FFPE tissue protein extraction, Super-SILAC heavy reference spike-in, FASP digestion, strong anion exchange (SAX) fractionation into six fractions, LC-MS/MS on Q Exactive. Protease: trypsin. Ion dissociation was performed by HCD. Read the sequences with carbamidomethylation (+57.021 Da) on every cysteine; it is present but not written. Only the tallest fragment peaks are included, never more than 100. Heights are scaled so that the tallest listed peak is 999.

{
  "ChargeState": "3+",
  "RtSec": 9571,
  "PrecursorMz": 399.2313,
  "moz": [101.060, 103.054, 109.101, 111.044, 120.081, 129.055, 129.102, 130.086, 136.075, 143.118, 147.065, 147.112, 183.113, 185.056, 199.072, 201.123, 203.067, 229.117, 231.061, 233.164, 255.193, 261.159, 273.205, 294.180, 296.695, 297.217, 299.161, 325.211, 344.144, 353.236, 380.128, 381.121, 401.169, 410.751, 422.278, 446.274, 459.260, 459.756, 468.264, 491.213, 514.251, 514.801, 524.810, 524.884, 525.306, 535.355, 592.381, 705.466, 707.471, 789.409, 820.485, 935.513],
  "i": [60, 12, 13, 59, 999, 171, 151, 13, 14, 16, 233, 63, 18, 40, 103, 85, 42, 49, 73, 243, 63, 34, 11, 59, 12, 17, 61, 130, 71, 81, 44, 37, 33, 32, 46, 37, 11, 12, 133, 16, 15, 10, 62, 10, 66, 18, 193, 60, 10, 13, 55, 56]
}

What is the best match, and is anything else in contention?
{"FLDDLGLKFK": "firm"}

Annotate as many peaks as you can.
120.081  imm F
129.102  y1-H2O
130.086  y1-NH3
147.112  y1
201.123  internal-LD-CO
203.067  internal-DD-CO
229.117  internal-LD
231.061  internal-DD
233.164  a2
261.159  b2
294.180  y2
296.695  y5++
344.144  internal-LDD
353.236  y6++
401.169  internal-DDLG
410.751  y7++
422.278  y3
446.274  internal-GLKF
459.260  y8-H2O++
459.756  y8-NH3++
468.264  y8++
491.213  b4
524.810  y9++
525.306  y9++ 13C
535.355  y4
592.381  y5
705.466  y6
820.485  y7
935.513  y8

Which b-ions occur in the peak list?
b2 and b4.